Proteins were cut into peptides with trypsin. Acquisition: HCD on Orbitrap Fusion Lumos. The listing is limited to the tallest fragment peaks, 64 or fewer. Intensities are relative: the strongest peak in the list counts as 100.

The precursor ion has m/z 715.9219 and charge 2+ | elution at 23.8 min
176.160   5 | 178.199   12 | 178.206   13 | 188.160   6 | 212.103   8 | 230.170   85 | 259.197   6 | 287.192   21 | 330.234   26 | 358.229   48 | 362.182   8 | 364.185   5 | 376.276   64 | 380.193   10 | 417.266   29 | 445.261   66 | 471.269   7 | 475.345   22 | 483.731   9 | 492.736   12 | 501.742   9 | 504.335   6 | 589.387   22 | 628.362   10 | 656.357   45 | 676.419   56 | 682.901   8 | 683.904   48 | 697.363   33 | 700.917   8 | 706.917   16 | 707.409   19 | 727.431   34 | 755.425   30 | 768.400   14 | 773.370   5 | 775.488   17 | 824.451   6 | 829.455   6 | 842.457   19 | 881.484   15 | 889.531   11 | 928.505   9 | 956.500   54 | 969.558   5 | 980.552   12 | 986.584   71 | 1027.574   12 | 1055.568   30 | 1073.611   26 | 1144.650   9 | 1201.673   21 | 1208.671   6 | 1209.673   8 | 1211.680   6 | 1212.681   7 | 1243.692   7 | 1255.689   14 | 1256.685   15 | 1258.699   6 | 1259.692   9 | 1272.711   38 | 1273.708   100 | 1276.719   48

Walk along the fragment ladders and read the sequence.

A neutral mass of 1429.829 Da follows from the precursor at m/z 715.9219 with charge 2+.

With water plus a proton (19.018) as the starting point, the y ladder from the C-terminus reads:
y1 376.276: +357.258 = K(+229.16)
y2 475.345: +99.069 = V
y3 589.387: +114.042 = N
y4 676.419: +87.032 = S
y5 775.488: +99.069 = V
y6 889.531: +114.043 = N
y7 986.584: +97.053 = P
y8 1073.611: +87.027 = S
y9 1144.650: +71.039 = A
The whole peptide (MH+) lies 286.19 above the last y ion, matching G with the terminal +229.16

The b series goes from the N-terminus, and its starting value is a proton (1.007):
b1 287.192: +286.185 = G with the terminal +229.16
b2 358.229: +71.037 = A
b3 445.261: +87.032 = S
b5 656.357: +211.096 = a mass that would fit N + P
b6 755.425: +99.068 = V
b7 842.457: +87.032 = S
b8 956.500: +114.043 = N
b9 1055.568: +99.068 = V
Mass difference, last b ion to MH+ minus H2O: 357.26 = K(+229.16)

Record: peptide [TMT6plex]-GASPNVSNVK[TMT6plex], matched; mass 1429.829 Da, calculated.

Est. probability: 99%
Peaks accounted for: 230.17 whole tag; 986.58 y7; 445.26 b3; 376.28 y1; 676.42 y4; 956.50 b8; 358.23 b2; 656.36 b5; 727.43 a6; 755.43 b6; 1055.57 b9; 417.27 a3; 1073.61 y8; 330.23 a2; 475.35 y2; 589.39 y3; 287.19 b1; 707.41 precursor-NH3++; 842.46 b7; 775.49 y5; 706.92 precursor-H2O++; 1027.57 a9; 889.53 y6; 628.36 a5; 1144.65 y9; 928.51 a8; 212.10 internal PN; 259.20 a1; 824.45 b7-H2O; 969.56 y7-NH3